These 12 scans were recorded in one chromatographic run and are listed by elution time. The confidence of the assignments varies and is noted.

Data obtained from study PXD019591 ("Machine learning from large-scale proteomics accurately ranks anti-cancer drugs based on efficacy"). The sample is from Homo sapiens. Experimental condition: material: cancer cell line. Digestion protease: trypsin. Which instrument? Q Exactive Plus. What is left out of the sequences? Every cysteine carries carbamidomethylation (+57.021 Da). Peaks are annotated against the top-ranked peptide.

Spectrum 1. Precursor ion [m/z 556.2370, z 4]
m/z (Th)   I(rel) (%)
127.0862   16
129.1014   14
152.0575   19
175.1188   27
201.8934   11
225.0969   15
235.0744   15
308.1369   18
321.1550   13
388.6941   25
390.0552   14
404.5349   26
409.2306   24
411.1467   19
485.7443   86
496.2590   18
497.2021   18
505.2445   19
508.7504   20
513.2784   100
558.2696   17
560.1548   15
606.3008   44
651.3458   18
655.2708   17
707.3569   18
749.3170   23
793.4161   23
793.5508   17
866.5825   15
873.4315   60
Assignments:
* 175.1188 = y1
* 225.0969 = b2
* 308.1369 = b3-H2O
* 388.6941 = y7-H3PO4 2+
* 409.2306 = y3
* 485.7443 = y9-H3PO4 2+
* 496.2590 = y4
* 606.3008 = y12-H3PO4 2+
* 707.3569 = y6
* 873.4315 = y8-H3PO4
What it could be:
1. HSTPSNSSNPSGPPS(ph)PNSPHR at M+1, 75%

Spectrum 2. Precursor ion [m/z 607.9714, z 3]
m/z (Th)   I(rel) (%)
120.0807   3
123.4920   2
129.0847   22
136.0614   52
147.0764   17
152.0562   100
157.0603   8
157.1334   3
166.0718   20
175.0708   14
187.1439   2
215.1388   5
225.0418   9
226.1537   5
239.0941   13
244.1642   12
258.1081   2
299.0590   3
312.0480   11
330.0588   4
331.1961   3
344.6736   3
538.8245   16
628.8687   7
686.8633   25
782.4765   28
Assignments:
* 147.0764 = a2
* 157.0603 = b2-H2O
* 175.0708 = b2
* 226.1537 = y2-H2O
* 244.1642 = y2
* 331.1961 = y3
* 538.8245 = y10-H3PO4 2+
* 686.8633 = y12 2+
* 782.4765 = y7
What it could be:
1. SSSSTPTS(ph)PKPLLQSPK, 90%
Monoisotopic mass: 1820.8921 Da
Mass error: +0.1 ppm
Source protein: F-actin-uncapping protein LRRC16A (CARMIL1, Q5VZK9)

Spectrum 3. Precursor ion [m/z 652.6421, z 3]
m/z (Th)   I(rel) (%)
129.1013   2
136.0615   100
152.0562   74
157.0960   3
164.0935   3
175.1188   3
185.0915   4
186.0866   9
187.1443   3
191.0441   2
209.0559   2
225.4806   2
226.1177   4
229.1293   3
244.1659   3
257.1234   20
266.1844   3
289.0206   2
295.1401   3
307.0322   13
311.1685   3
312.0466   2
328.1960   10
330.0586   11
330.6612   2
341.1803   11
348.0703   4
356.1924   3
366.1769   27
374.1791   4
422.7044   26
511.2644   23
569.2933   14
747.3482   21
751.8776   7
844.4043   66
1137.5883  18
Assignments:
* 175.1188 = y1
* 186.0866 = b3
* 229.1293 = a4
* 257.1234 = b4
* 328.1960 = a5
* 330.6612 = y6 2+
* 341.1803 = int. VPSG
* 356.1924 = b5
* 374.1791 = y7 2+
* 422.7044 = y8 2+
* 569.2933 = y11 2+
* 747.3482 = y7
* 751.8776 = y15-H3PO4 2+
* 844.4043 = y8
* 1137.5883 = y11
What it could be:
1. AGGAVPQS(ph)APPVPSGGSHFR, 90%
Monoisotopic mass: 1954.9051 Da
Mass error: -0.3 ppm
Source protein: ETS domain-containing transcription factor ERF (ERF, P50548)
Peptide ends: one end was not made by the enzyme

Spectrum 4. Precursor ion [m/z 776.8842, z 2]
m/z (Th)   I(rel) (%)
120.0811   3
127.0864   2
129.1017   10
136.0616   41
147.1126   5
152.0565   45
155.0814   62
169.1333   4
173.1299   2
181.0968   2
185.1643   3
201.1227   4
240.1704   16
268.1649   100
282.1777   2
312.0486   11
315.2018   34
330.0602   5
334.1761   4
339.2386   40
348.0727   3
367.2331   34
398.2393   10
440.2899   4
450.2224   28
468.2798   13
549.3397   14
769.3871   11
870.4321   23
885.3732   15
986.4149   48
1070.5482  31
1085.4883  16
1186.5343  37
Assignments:
* 127.0864 = a2
* 129.1017 = y1-H2O
* 147.1126 = y1
* 155.0814 = b2
* 201.1227 = y2-NH3
* 240.1704 = a3
* 268.1649 = b3
* 315.2018 = y3
* 339.2386 = a4
* 367.2331 = b4
* 398.2393 = y4-H3PO4
* 468.2798 = b5
* 549.3397 = b6-H2O
* 885.3732 = y8
* 986.4149 = y9
* 1085.4883 = y10
* 1186.5343 = y11
What it could be:
1. PGLVTVTSSQST(ph)PAK, 75%
2. PGLVTVTSSQS(ph)TPAK, 15%
3. PGLVTVTSS(ph)QSTPAK, 5%
Source protein: Denticleless protein homolog (DTL, Q9NZJ0)

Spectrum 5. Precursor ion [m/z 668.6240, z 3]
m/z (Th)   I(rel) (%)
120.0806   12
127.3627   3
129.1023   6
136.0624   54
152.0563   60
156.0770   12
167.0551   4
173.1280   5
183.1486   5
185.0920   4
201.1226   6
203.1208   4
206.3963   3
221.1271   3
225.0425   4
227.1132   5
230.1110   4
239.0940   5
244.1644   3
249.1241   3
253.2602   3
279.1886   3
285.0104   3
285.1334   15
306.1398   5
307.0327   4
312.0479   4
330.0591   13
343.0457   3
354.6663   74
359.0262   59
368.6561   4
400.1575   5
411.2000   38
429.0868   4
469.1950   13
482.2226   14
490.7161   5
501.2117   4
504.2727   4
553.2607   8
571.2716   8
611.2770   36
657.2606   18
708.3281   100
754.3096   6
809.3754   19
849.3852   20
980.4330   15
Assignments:
* 120.0806 = immonium F
* 156.0770 = y1
* 173.1280 = int. VT-CO
* 185.0920 = int. PS
* 201.1226 = int. VT
* 227.1132 = y2
* 285.1334 = b2
* 306.1398 = y6 2+
* 354.6663 = y7 2+
* 400.1575 = b3
* 482.2226 = int. PPSAE
* 501.2117 = b4
* 553.2607 = int. PPSAEA
* 611.2770 = y6
* 657.2606 = b6-H3PO4
* 708.3281 = y7
* 754.3096 = b7-H3PO4
* 809.3754 = y8
What it could be:
1. FHDTSS(ph)PLMVTPPSAEAH, 65%
2. FHDTS(ph)SPLMVTPPSAEAH, 30%
Source protein: Epidermal growth factor receptor substrate 15-like 1 (EPS15L1, Q9UBC2)

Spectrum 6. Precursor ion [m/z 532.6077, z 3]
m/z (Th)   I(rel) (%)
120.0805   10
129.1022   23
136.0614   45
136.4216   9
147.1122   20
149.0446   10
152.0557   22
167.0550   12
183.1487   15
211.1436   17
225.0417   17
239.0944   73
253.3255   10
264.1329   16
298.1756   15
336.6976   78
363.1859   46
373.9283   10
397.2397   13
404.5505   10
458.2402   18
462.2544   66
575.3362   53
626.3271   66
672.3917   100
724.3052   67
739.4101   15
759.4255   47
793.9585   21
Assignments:
* 129.1022 = y1-H2O
* 147.1122 = y1
* 183.1487 = int. PL-CO
* 211.1436 = int. PL
* 298.1756 = int. ISP
* 336.6976 = y6 2+
* 363.1859 = y3
* 458.2402 = b4-H3PO4
* 462.2544 = y4
* 575.3362 = y5
* 626.3271 = b6-H3PO4
* 672.3917 = y6
* 724.3052 = b6
* 739.4101 = b7-H3PO4
* 759.4255 = y7
What it could be:
1. KYS(ph)PPAISPLVSEK, 99%
Monoisotopic mass: 1594.8008 Da
Mass error: +0.3 ppm
Source protein: Ubiquitin carboxyl-terminal hydrolase 10 (USP10, Q14694)
Peptide ends: one end was not made by the enzyme

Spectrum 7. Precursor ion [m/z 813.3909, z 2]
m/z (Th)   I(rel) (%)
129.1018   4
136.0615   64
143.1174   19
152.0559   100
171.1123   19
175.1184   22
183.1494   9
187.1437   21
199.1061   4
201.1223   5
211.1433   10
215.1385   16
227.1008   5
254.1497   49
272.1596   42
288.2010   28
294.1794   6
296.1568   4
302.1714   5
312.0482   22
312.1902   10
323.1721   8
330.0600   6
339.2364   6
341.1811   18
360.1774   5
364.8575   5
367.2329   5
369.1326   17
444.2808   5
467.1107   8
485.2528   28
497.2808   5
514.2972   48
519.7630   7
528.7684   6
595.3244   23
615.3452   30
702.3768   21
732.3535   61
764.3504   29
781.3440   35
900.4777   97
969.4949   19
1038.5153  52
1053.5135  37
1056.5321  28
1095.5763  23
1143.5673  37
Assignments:
* 143.1174 = a2
* 171.1123 = b2
* 175.1184 = y1
* 187.1437 = int. IT-CO
* 199.1061 = int. PT
* 201.1223 = int. LS
* 215.1385 = int. IT
* 227.1008 = int. PE
* 254.1497 = b3-H2O
* 272.1596 = b3
* 288.2010 = y2
* 302.1714 = int. TLS
* 367.2329 = b4-H2O
* 485.2528 = y9-H3PO4 2+
* 514.2972 = y4
* 528.7684 = y10-H3PO4 2+
* 615.3452 = y5
* 702.3768 = y6
* 900.4777 = y8
* 969.4949 = y9-H3PO4
* 1056.5321 = y10-H3PO4
* 1143.5673 = y11-H3PO4
What it could be:
1. GITLSSS(ph)PTSTPELR, 98%
Monoisotopic mass: 1624.7709 Da
Mass error: -2.3 ppm
Source protein: Multiple PDZ domain protein (MPDZ, O75970)
Peptide ends: one end was not made by the enzyme

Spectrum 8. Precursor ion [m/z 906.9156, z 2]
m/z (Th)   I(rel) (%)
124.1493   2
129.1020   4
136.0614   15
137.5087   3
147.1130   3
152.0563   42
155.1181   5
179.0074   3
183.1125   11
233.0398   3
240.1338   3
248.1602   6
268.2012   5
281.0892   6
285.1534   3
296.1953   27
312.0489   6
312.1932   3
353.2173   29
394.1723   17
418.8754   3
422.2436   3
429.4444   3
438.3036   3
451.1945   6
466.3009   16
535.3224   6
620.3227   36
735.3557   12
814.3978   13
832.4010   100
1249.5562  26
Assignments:
* 129.1020 = y1-H2O
* 147.1130 = y1
* 183.1125 = b2-H3PO4
* 248.1602 = y2
* 281.0892 = b2
* 296.1953 = b3-H3PO4
* 353.2173 = b4-H3PO4
* 394.1723 = b3
* 451.1945 = b4
* 466.3009 = b5-H3PO4
* 620.3227 = y6
* 735.3557 = y7
* 814.3978 = y8-H2O
* 832.4010 = y8
* 1249.5562 = y12
What it could be:
1. S(ph)LLGLSNSEPN(deam)GSVETK, 90%
Monoisotopic mass: 1811.8190 Da
Mass error: -1.3 ppm
Source protein: Striatin-3 (STRN3, Q13033)

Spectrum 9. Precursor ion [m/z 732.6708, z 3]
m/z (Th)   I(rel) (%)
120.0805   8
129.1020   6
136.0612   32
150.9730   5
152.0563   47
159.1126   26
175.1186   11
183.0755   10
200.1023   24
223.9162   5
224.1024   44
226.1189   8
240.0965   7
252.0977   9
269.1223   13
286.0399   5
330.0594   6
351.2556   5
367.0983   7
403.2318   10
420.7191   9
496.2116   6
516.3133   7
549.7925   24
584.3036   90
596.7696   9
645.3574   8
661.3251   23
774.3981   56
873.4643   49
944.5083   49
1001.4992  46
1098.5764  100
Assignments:
* 175.1186 = y1
* 200.1023 = int. AQ
* 226.1189 = int. PGA
* 367.0983 = int. AQS(ph)
* 403.2318 = y3
* 516.3133 = y4
* 549.7925 = y10 2+
* 584.3036 = y11-H3PO4 2+
* 645.3574 = y5
* 774.3981 = y6
* 873.4643 = y7
* 944.5083 = y8
* 1098.5764 = y10
What it could be:
1. MADWARAQS(ph)PGAVEEILDR at M+1, 99%
Monoisotopic mass: 2193.9878 Da
Source protein: BET1-like protein (BET1L, Q9NYM9)

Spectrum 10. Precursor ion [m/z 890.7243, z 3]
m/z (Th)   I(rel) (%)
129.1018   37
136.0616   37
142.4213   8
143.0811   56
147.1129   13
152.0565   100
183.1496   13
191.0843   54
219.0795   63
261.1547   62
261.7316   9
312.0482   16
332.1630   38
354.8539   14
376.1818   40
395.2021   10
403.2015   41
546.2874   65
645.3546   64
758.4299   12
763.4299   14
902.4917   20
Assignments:
* 129.1018 = y1-H2O
* 147.1129 = y1
* 191.0843 = a2
* 219.0795 = b2
* 261.1547 = y2
* 332.1630 = b3
* 376.1818 = y3
* 403.2015 = b4
* 546.2874 = y5
* 645.3546 = y6
* 902.4917 = y9
What it could be:
1. SMLAIS(ph)GHLDSDDDSGSGSLVGIDNK, 25%
2. SMLAISGHLDSDDDS(ph)GSGSLVGIDNK, 25%
3. SMLAISGHLDS(ph)DDDSGSGSLVGIDNK, 20%
4. SMLAISGHLDSDDDSGS(ph)GSLVGIDNK, 15%
Source protein: TSC22 domain family protein 4 (TSC22D4, Q9Y3Q8)

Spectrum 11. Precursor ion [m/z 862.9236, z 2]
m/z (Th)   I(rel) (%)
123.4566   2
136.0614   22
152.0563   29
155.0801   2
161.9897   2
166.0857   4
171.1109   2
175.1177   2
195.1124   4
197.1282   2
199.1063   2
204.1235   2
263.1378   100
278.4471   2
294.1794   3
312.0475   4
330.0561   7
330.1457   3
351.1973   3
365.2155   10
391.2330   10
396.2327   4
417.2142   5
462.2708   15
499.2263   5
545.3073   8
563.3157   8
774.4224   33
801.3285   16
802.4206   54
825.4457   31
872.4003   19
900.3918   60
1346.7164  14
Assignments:
* 166.0857 = y1
* 171.1109 = int. VA
* 195.1124 = int. PP
* 197.1282 = int. VP
* 199.1063 = int. TP
* 263.1378 = y2
* 294.1794 = int. VPP
* 365.2155 = int. PPVA
* 391.2330 = int. VPPP
* 396.2327 = b4-H3PO4
* 417.2142 = y4-H2O
* 462.2708 = int. PPPVA
* 499.2263 = b9 2+
* 563.3157 = int. PPPVAT
* 801.3285 = b7
* 802.4206 = b8-H3PO4
* 825.4457 = y8
* 872.4003 = a8
* 900.3918 = b8
What it could be:
1. ARVS(ph)SGYVPPPVATPF, 70%
2. ARVSS(ph)GYVPPPVATPF, 20%
Source protein: Zyxin (ZYX, Q15942)

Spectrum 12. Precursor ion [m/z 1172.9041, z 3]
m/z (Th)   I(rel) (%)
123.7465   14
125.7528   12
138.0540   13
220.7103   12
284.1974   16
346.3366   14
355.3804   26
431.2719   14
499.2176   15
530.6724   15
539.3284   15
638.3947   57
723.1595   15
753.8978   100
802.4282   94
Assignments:
* 284.1974 = b3
* 539.3284 = y5
* 638.3947 = y6
* 753.8978 = y14 2+
* 802.4282 = y15 2+
What it could be:
1. VLAAPPPDS(ph)PPAEDVYDVPPPAPDLYDVPPGLR, 30%
2. VLAAPPPDSPPAEDVY(ph)DVPPPAPDLYDVPPGLR, 25%